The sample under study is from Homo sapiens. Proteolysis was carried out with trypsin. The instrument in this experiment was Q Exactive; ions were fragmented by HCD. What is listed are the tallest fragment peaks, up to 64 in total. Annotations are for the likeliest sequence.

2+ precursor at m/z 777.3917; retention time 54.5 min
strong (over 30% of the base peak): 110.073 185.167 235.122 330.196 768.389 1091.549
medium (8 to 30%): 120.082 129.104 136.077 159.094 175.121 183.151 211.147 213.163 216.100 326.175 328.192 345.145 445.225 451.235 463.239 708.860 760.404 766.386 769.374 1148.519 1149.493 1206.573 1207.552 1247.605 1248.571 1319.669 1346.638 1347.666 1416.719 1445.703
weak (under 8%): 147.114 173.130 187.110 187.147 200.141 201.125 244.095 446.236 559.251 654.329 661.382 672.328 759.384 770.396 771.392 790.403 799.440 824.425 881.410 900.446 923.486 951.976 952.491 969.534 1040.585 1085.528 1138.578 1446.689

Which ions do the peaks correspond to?
y(1) at 175.121; y(3) at 451.235; y(6) at 766.386; y(7) at 881.410; y(9) at 1091.549; y(10) at 1206.573; y(11) at 1319.669; y(12) at 1416.719; y(12)^2 at 708.860; b(2) at 235.122; b(4) at 463.239; b(8)^2 at 445.225; b(3)-H2O at 330.196; b(7)-H2O at 770.396; b(10)-H2O at 1085.528; prec-H2O^2 at 768.389; int(TV-CO) at 173.130; int(PL-CO) at 183.151; int(TV) at 201.125; int(PL) at 211.147; int(PLD) at 326.175; imm. H at 110.073; imm. F at 120.082

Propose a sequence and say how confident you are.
{"HPLDPIDTVDFER": "99%"}

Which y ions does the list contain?
y1, y3, y6, y7, y9, y10, y11 and y12.

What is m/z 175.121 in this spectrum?
m/z 175.121 corresponds to y(1), i.e. the last residue (R), charge 1+.

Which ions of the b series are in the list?
b2, b4 and b8.

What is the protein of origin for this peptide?
Glutamine--tRNA ligase (QARS1, P47897), residues 97 to 109.